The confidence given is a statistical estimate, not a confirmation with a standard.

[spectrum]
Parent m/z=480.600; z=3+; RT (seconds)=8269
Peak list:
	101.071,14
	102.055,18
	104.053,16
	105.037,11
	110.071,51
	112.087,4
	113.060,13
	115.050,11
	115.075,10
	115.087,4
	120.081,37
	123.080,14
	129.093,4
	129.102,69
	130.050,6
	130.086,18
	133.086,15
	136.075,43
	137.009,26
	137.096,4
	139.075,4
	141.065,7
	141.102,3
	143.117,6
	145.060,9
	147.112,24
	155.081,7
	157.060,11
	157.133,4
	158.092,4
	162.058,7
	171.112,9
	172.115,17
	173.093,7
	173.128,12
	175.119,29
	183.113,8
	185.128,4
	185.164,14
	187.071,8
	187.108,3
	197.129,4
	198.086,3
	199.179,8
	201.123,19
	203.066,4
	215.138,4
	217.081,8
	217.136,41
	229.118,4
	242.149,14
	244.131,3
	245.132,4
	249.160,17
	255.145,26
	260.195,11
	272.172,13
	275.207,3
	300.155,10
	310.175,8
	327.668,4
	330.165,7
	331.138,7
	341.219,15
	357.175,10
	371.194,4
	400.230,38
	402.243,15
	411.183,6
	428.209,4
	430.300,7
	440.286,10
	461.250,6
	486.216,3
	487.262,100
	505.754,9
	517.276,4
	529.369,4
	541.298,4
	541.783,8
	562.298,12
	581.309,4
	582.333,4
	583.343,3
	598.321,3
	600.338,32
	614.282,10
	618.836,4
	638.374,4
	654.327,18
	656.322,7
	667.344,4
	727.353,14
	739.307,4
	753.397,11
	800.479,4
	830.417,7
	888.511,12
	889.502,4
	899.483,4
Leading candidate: ADIQLDALLSGAPR
ID confidence: high
PTMs: none | Calculated mass: 1438.7780 Da | Share of listed intensity explained: 29% | Precursor neutral mass: 1438.778 Da | Residues the ladder does not order: A1-D2, G11-A12
Identified fragments:
101.07	imm. Q
112.09	imm. R-NH3
158.09	y1-NH3
175.12	y1
187.07	b2
244.13	y5^2
255.15	y2-NH3
272.17	y2
300.16	b3
357.18	DIQ internal
400.23	y4
411.18	b4-NH3
428.21	b4
487.26	y5
541.30	b5
562.30	y11-NH3^2
582.33	y6-H2O
600.34	y6
656.32	b6
727.35	b7
899.48	y9

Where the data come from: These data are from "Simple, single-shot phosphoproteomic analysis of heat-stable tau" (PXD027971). The study's record names Macaca mulatta and Rattus norvegicus. Enzyme used for proteolysis: trypsin. Measured on Q Exactive.